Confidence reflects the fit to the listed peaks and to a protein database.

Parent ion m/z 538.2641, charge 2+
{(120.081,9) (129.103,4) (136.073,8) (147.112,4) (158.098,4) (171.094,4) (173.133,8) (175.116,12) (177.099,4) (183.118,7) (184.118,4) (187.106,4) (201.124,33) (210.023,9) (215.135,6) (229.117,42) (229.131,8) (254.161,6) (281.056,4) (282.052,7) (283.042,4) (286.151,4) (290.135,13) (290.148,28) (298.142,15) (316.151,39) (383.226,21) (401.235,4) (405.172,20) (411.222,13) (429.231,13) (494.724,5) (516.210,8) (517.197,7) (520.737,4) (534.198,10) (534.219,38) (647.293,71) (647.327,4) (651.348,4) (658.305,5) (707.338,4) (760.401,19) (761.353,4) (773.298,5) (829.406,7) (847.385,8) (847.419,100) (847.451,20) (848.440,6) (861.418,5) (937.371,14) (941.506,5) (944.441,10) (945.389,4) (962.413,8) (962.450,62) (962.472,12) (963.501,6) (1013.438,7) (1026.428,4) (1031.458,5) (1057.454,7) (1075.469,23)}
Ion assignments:
ion	m/z
y1	175.116
a2	201.124
b2	229.117
y2	290.148
b3-18	298.142
b3	316.151
a4	401.235
y3	405.172
b4-18	411.222
b4	429.231
y5	647.293
y7-18	829.406
y7	847.419
y8-18	944.441
y8	962.450
Possible sequences:
1. LDSIELDDR (confidence 85%)
2. LDSILEDDR (confidence 15%)
Two adjacent residues could be the other way round.
Modifications: none
Mass error: -5.3 ppm
Intensity explained: 54%
Cleavages seen: 7 of 8
Observed mass: 1074.514 Da
Stretches of unproven order: E5-L6

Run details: Digestion of the proteins employed trypsin. Instrument used: Orbitrap Fusion.